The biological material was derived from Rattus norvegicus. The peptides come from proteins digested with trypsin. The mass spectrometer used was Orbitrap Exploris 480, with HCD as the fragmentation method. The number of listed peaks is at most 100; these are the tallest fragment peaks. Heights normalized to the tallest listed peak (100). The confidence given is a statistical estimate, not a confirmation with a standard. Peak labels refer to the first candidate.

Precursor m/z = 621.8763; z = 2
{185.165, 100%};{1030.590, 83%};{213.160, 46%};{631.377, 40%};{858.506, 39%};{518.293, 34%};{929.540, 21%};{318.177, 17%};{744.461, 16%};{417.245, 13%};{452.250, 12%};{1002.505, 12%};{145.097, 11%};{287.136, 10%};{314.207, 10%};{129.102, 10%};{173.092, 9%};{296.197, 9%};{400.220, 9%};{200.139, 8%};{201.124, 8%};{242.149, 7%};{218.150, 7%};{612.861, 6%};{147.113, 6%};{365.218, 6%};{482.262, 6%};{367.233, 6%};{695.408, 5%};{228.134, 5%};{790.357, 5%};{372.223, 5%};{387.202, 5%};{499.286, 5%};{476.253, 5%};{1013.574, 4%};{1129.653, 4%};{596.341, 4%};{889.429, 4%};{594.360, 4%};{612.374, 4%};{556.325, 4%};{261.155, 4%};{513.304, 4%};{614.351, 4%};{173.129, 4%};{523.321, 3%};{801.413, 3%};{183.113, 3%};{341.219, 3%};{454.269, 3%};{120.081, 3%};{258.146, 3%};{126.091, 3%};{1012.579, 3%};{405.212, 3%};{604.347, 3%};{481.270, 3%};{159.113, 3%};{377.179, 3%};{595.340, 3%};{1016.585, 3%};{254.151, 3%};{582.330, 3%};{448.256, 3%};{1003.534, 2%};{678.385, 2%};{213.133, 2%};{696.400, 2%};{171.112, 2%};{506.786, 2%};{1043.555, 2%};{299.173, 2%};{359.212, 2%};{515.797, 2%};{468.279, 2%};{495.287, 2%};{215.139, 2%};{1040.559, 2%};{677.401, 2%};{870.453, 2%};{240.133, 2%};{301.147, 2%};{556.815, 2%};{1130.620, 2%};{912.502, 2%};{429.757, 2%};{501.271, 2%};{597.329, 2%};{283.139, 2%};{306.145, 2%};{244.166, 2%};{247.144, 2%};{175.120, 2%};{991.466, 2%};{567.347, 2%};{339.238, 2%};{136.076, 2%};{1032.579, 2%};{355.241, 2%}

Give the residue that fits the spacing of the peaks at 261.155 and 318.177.
The spacing comes out at 57.022. That corresponds to glycine (G), residue mass 57.021.

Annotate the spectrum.
147.113 (y1) | 261.155 (y2) | 318.177 (y3) | 417.245 (y4) | 518.293 (y5) | 631.377 (y6) | 744.461 (y7) | 858.506 (y8) | 429.757 (y8^2+) | 929.540 (y9) | 1030.590 (y10) | 515.797 (y10^2+) | 1129.653 (y11) | 213.160 (b2) | 314.207 (b3) | 499.286 (b5) | 612.374 (b6) | 129.102 (y1-H2O) | 301.147 (y3-NH3) | 400.220 (y4-NH3) | 501.271 (y5-NH3) | 614.351 (y6-NH3) | 1012.579 (y10-H2O) | 556.325 (y11-H2O^2+) | 556.815 (y11-NH3^2+) | 296.197 (b3-H2O) | 367.233 (b4-H2O) | 482.262 (b5-NH3) | 594.360 (b6-H2O) | 595.340 (b6-NH3) | 185.165 (a2) | 145.097 (internal-TA-CO) | 173.092 (internal-TA) | 173.129 (internal-VT-CO) | 183.113 (internal-VT-H2O) | 200.139 (internal-NI-CO) | 201.124 (internal-VT) | 215.139 (internal-IT) | 228.134 (internal-NI) | 240.133 (internal-TVG-H2O) | 258.146 (internal-TVG) | 287.136 (internal-TAN) | 299.173 (internal-ANI) | 341.219 (internal-NII)

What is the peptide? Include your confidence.
LVTANIITVGNK [99%]

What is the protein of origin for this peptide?
Arsenite methyltransferase (As3mt, Q8VHT6), residues 230 to 241.

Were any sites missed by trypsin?
Count: 0.

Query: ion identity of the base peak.
It is a2 at m/z 185.165: the first 2 residues (LV), charge 1+, minus CO.

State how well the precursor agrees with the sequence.
m/z (calc) = 621.8744; error = +3.0 ppm.